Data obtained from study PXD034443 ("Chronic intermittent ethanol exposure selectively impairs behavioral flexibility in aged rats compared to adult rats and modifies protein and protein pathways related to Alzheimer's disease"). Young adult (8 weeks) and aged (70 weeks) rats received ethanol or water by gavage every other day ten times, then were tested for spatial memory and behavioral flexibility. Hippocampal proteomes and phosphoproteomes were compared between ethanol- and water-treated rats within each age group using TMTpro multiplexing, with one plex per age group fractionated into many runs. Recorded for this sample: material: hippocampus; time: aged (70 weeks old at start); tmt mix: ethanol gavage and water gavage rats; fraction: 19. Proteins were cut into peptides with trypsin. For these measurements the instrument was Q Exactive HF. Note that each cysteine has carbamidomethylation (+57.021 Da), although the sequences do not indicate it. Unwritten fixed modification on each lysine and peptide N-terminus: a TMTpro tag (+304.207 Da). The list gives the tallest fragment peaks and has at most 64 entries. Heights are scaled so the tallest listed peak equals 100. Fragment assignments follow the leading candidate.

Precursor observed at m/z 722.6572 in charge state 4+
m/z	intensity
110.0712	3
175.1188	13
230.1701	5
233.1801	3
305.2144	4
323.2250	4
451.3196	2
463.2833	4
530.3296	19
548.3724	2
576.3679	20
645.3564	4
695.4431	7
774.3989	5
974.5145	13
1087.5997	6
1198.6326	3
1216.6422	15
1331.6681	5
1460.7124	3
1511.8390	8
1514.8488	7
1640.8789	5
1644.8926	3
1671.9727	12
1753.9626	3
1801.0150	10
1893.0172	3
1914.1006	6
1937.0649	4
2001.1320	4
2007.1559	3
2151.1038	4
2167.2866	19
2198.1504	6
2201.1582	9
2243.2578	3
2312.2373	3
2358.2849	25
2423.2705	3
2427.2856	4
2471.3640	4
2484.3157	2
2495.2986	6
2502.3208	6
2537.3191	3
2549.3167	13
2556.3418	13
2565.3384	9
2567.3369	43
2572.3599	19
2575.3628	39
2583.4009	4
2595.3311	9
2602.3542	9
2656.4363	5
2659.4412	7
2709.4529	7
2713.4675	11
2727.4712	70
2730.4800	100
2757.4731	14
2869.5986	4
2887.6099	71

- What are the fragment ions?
  y1 +R (175.12); y4 +LIE (530.33); y5 +D (645.36); y6 +E (774.40); y8 +SL (974.51); y9 +I (1087.60); y10 +E (1216.64); y11 +D (1331.67); y12 +E (1460.71); y13 +K (1893.02); y15 +EE (2151.10); b6 (1671.97); b7 +E (1801.02); b8 +I (1914.10); b9 +S (2001.13); b11 +LE (2243.26); b12 +D (2358.28); b13 +L (2471.36); y10-H2O (1198.63); precursor (2887.61); whole tag (305.21)

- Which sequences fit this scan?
  1) KEEKEDEISLEDLIER - 99%

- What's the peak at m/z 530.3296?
  The peak at m/z 530.3296 comes from y4, that is, the last 4 residues (LIER), charge 1+.